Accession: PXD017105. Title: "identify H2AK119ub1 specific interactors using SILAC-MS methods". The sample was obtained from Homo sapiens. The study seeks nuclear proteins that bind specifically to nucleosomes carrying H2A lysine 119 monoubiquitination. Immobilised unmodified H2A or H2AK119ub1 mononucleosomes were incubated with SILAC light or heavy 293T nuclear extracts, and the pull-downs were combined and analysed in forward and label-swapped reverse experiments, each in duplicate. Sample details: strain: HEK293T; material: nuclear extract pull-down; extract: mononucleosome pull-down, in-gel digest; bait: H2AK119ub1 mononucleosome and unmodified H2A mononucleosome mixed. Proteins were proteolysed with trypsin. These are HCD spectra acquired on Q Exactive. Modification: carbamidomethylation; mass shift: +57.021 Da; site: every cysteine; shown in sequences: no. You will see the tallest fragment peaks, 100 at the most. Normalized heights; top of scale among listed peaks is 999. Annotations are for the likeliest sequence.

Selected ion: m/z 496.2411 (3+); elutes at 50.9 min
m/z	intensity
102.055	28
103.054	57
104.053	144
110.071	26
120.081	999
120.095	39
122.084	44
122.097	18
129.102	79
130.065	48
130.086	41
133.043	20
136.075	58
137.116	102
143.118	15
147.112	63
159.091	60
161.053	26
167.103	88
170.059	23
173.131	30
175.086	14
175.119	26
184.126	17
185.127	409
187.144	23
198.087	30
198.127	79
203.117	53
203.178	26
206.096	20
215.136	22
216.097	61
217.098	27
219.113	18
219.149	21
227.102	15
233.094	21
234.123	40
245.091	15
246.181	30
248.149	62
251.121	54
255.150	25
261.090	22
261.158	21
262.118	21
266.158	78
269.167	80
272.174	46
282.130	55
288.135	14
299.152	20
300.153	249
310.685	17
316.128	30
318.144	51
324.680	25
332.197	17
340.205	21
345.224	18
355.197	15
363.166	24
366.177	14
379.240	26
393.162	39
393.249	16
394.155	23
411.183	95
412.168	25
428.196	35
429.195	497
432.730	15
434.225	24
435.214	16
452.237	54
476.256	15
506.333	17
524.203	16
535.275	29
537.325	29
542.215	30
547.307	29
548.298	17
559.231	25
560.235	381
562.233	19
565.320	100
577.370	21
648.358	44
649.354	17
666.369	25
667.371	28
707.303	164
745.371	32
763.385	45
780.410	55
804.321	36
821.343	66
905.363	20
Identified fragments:
185.127 y1
300.153 y2
429.195 y3
560.235 y4
707.303 y5
821.343 y6
266.158 b2
452.237 b3
565.320 b4
666.369 b5
780.410 b6
411.183 y3-18
412.168 y3-17
206.096 y3-18^2
804.321 y6-17
905.363 y7-17
248.149 b2-18
434.225 b3-18
435.214 b3-17
547.307 b4-18
548.298 b4-17
648.358 b5-18
324.680 b5-18^2
763.385 b6-17
537.325 a4
187.144 int LT-28
198.087 int TN-18
215.136 int LT
216.097 int TN
233.094 int ME-28
234.123 int NF-28
261.090 int ME
262.118 int NF
288.135 int EW-28
316.128 int EW
363.166 int TNF
102.055 immonium E
104.053 immonium M
120.081 immonium F
159.091 immonium W
Hits:
- K[Label:13C(6)15N(2)]EWLTNFMEDR[Label:13C(6)15N(4)] (confidence 0.99)
Mods: a heavy SILAC label on K1 and a heavy SILAC label on R11; Molecular formula: C53[13C]12H97N11[15N]6O20S; Monoisotopic mass: 1485.7041 Da; Bonds covered: 9 of 10; Neutral mass: 1485.701 Da; Order taken from the database: K1-E2